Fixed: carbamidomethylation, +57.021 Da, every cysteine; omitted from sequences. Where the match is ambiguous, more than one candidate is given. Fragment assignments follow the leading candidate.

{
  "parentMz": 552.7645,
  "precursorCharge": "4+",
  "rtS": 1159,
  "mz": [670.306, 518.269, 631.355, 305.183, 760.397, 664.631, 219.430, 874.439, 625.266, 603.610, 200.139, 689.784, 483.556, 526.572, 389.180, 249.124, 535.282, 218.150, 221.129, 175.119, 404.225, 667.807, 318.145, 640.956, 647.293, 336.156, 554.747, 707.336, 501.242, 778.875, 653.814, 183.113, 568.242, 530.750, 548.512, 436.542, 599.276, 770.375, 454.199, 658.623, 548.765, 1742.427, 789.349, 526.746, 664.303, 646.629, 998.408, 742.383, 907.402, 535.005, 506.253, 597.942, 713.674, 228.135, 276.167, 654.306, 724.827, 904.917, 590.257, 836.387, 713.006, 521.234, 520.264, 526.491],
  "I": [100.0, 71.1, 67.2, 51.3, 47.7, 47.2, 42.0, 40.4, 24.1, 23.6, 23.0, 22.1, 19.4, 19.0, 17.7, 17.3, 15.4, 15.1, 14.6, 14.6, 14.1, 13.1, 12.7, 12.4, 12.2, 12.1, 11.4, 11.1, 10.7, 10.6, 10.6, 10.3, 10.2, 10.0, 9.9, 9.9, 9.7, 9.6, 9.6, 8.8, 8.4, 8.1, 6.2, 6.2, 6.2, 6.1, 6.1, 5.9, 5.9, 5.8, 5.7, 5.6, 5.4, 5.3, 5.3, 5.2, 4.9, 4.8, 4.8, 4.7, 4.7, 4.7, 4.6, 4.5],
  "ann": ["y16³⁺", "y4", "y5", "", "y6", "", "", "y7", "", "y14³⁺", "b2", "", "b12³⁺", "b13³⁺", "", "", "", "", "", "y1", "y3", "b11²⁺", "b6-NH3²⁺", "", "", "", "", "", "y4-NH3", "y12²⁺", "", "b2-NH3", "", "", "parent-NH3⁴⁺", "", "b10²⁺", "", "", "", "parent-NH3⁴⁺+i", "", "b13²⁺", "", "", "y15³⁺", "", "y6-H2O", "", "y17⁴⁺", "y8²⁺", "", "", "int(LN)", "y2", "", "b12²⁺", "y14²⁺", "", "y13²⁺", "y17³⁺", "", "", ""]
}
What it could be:
- AKAEHDRQTCHNELNQTR	0.99
Mods: only the fixed ones | Calculated mass: 2207.0250 Da | Precursor error: +1.8 ppm | Precursor neutral mass: 2207.029 Da | Residues whose order the peaks leave open: R7-C10

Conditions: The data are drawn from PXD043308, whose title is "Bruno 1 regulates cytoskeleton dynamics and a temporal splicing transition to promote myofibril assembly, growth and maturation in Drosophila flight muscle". The sample was sourced from Drosophila melanogaster. Protein cleavage by trypsin. Spectra from Q Exactive HF, fragmentation method HCD.